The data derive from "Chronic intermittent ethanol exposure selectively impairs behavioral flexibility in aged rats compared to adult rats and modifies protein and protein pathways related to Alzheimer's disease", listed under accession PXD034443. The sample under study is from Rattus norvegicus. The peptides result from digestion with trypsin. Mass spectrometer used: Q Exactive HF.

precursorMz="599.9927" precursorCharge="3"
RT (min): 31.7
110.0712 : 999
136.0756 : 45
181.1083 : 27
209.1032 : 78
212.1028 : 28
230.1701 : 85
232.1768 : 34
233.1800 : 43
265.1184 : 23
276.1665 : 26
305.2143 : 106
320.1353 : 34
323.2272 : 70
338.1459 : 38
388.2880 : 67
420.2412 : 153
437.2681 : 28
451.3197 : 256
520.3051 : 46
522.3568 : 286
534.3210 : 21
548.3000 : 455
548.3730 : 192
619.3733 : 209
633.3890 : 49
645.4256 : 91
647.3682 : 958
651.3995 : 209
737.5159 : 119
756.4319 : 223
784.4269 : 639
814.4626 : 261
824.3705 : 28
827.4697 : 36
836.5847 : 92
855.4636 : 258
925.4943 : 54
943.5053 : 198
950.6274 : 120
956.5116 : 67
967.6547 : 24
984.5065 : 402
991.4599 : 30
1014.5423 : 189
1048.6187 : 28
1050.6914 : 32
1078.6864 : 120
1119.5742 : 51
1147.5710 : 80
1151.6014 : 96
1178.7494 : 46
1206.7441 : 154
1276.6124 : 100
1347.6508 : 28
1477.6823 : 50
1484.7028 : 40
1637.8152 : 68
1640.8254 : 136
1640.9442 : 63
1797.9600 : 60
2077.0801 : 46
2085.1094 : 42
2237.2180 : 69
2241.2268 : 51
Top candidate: [TMTpro]-DQVHAEYEAK[TMTpro] [0.99]
Formula: C67[13C]14H126N16[15N]4O25
Calculated mass: 1796.9554 Da
Precursor error: +0.5 ppm
Explained intensity: 76%
Bonds covered: 9 of 9
From protein: Sorting nexin-30 (Snx30, A0A0G2JUF2)
Residues: 345-354
What each peak is:
- 451.3197: y1
- 522.3568: y2
- 651.3995: y3
- 814.4626: y4
- 943.5053: y5
- 1014.5423: y6
- 1151.6014: y7
- 420.2412: b1
- 548.3000: b2
- 647.3682: b3
- 784.4269: b4
- 855.4636: b5
- 984.5065: b6
- 1147.5710: b7
- 1276.6124: b8
- 1347.6508: b9
- 633.3890: y3-H2O
- 925.4943: y5-H2O
- 520.3051: a2
- 619.3733: a3
- 756.4319: a4
- 827.4697: a5
- 956.5116: a6
- 1119.5742: a7
- 1797.9600: prec
- 181.1083: internal-HA-CO
- 209.1032: internal-HA
- 320.1353: internal-HAE-H2O
- 338.1459: internal-HAE
- 110.0712: immonium H
- 136.0756: immonium Y
- 305.2143: cleaved tag